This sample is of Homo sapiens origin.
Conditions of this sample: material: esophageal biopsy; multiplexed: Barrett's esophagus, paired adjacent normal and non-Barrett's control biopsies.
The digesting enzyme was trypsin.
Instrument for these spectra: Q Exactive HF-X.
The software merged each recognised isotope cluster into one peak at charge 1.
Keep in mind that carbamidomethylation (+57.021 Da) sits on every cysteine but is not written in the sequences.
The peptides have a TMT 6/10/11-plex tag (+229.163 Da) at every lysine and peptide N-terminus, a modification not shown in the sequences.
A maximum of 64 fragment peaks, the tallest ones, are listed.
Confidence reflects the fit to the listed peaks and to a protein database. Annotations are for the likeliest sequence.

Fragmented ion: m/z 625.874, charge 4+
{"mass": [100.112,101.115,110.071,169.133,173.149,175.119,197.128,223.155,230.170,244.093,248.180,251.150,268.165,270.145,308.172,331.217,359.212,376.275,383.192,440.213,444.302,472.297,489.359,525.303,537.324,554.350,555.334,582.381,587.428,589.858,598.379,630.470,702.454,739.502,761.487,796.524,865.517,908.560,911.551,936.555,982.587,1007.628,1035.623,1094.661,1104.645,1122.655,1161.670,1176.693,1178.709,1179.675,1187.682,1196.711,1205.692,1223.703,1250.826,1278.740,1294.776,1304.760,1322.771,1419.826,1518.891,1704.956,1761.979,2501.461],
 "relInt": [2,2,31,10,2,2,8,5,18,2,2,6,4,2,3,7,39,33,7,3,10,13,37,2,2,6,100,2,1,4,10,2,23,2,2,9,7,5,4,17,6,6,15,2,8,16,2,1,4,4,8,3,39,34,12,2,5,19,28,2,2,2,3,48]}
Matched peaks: 376.275: y1 +K, 489.359: y2 +L, 739.502: y4 +LH, 796.524: y5 +G, 911.551: y6 +D, 982.587: y7 +A, 1178.709: y9 +PV, 589.858: y9²⁺, 587.428: b1 +K, 702.454: b2 +D, 865.517: b3 +Y, 936.555: b4 +A, 1035.623: b5 +V, 1122.655: b6 +S, 1223.703: b7 +T, 1322.771: b8 +V, 1419.826: b9 +P, 1518.891: b10 +V, 1704.956: b12 +AD, 1761.979: b13 +G, 1104.645: b6-H2O, 1205.692: b7-H2O, 1304.760: b8-H2O, 908.560: a4, 1007.628: a5, 1094.661: a6, 1294.776: a8, 169.133: int(VP-CO), 197.128: int(VP), 223.155: int(LH-CO), 244.093: int(ADG), 251.150: int(LH), 268.165: int(PVA), 308.172: int(GLH), 383.192: int(PVAD), 440.213: int(PVADG), 110.071: imm H, 230.170: intact tag
Top candidate: KDYAVSTVPVADGLHLK
Certainty: 0.99
Other possibilities: nothing close
Modifications: only the fixed ones; Elemental formula: C106[13C]12H193N24[15N]3O31; Explained intensity: 60%; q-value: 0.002; Source protein: N(G),N(G)-dimethylarginine dimethylaminohydrolase 1 (DDAH1, O94760); Residues: 159-175; Taxon: Homo sapiens; Specificity: one end was not made by the enzyme